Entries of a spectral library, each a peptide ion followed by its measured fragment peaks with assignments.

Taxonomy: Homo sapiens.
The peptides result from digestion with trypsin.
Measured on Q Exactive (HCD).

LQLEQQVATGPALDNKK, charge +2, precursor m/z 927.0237
129.104 15 y1-H2O
131.119 15
175.121 8
225.127 13 b2-NH3
242.153 97 b2
243.147 18 internal NK
257.128 10 internal QQ
355.239 27 b3
368.162 7
371.198 21 internal QLE
389.254 24 y3
467.243 8
484.286 16 b4
499.260 15 internal QLEQ
504.283 24 y4
530.296 7
598.322 8
610.298 7
612.350 13 y12-H2O^2
617.372 10 y5
670.847 10
682.350 7
696.372 7
723.367 8 b6-NH3
740.402 17 b6
749.899 7 y14^2
785.459 25 y7
797.405 7
798.425 8
806.447 25 y15^2
819.399 9
819.908 11
820.391 10
839.465 17 b7
840.447 7
842.484 57 y8
861.959 8 y16-NH3^2
862.443 7
869.460 19
870.478 11 y16^2
909.499 14
909.976 8
910.471 16
917.976 13
918.475 29
919.458 7
943.532 59 y9
996.538 8
997.543 9 y10-NH3
1014.570 100 y10
1113.646 55 y11
1114.635 31
1158.528 8
1213.554 10
1223.620 7
1224.672 18 y12-NH3
1225.656 11
1241.702 26 y12
1242.653 19
1352.729 21 y13-NH3
1353.750 13
1369.746 24 y13
1498.782 22 y14
1611.846 21
Probability: 99%

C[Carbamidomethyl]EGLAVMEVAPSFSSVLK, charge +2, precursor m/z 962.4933
136.077 27
147.115 46 y1
175.120 21
185.132 18
187.146 26
201.125 18
213.625 16
215.143 27
228.136 18
244.089 17
256.168 19
260.201 25 y2
290.083 28 b2
347.107 69 b3
347.191 16
357.173 20
432.197 27 a4
458.233 36
460.195 33 b4
531.231 22 b5
602.297 32
619.315 18
620.310 23
621.325 17
718.395 19
733.358 18
734.404 15
739.528 89
781.423 18
831.442 34
864.491 81 y8
890.407 16
912.482 18
919.460 21
935.529 72 y9
936.505 19
944.493 48
945.485 19
947.466 20
956.103 20
1000.505 21
1034.569 43 y10
1064.568 21
1081.677 17
1152.681 21
1163.632 38 y11
1164.597 17
1188.641 23
1189.637 30
1190.651 41
1223.568 17
1249.641 16
1294.682 100 y12
1302.701 21
1303.701 29
1354.784 74
1355.692 19
1392.670 18
1393.783 48
1394.722 29
1432.786 22
1433.771 33
1464.750 48 y14
1467.840 22
Probability: 99%